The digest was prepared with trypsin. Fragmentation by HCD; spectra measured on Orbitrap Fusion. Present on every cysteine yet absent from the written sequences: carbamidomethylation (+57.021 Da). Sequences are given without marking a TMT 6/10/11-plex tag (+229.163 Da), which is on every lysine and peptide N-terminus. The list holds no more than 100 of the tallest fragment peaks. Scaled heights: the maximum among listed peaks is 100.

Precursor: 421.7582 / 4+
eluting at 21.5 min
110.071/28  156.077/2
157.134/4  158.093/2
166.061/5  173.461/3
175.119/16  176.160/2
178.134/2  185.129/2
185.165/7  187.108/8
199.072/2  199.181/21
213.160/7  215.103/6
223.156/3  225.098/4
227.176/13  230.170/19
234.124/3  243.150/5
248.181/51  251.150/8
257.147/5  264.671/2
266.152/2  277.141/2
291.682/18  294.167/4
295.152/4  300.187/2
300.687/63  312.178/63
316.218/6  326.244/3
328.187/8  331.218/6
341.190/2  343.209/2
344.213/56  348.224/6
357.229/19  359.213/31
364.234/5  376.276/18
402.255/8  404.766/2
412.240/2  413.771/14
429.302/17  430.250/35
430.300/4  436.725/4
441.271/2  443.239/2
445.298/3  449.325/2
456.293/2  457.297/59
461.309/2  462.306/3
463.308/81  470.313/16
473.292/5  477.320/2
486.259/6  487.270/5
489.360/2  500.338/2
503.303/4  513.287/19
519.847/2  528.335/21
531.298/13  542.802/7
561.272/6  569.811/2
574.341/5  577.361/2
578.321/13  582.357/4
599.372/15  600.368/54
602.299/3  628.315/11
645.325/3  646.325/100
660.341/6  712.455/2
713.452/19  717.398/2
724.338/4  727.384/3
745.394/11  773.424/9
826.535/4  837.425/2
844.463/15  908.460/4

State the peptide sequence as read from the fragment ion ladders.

Taking the precursor at m/z 421.7582 with its charge of 4+, we get a neutral mass of 1683.004 Da.

y-ion series, C-terminus onward, starting at 19.018 (water plus a proton):
y1 376.276: +357.258 = K(+229.16)
y2 463.308: +87.032 = S
y3 600.368: +137.060 = H
y4 713.452: +113.084 = L/I
y5 826.535: +113.083 = L/I
From the end of the y ladder to the whole peptide (MH+): 857.48 = unidentified residues

The b series is read from the N-terminus and starts from a proton (1.007):
b1 359.213: +358.206 = E with the terminal +229.16
b2 430.250: +71.037 = A
b3 531.298: +101.048 = T
b4 646.325: +115.027 = D
b5 745.394: +99.069 = V

Given the precursor mass, the b ion at 745.394 and the y ion at 826.535 break bonds that are 113.09 apart: L/I

The spectrum is assigned to EATDVIIIHSK, calculated mass 1682.997 Da. Caveat: nothing in these steps tells L from I.

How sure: confident
Matched peaks:
mz,ion
110.071,H immonium
185.165,VI-28 internal
187.108,DV-28 internal
199.181,II-28 internal
213.160,VI internal
215.103,DV internal
223.156,y2-18^2
225.098,HS internal
227.176,II internal
230.170,cleaved tag
251.150,IH internal
291.682,y3-18^2
300.687,y3^2
326.244,VII internal
328.187,DVI internal
331.218,a1
348.224,y4-18^2
357.229,y4^2
359.213,b1
364.234,IIH internal
376.276,y1
402.255,a2
404.766,y5-18^2
412.240,b2-18
413.771,y5^2
430.250,b2
441.271,DVII internal
445.298,y2-18
461.309,y6-18^2
463.308,y2
470.313,y6^2
477.320,IIIH internal
503.303,a3
513.287,b3-18
519.847,y7^2
531.298,b3
577.361,y8^2
582.357,y3-18
600.368,y3
628.315,b4-18
646.325,b4
713.452,y4
717.398,a5
727.384,b5-18
745.394,b5
826.535,y5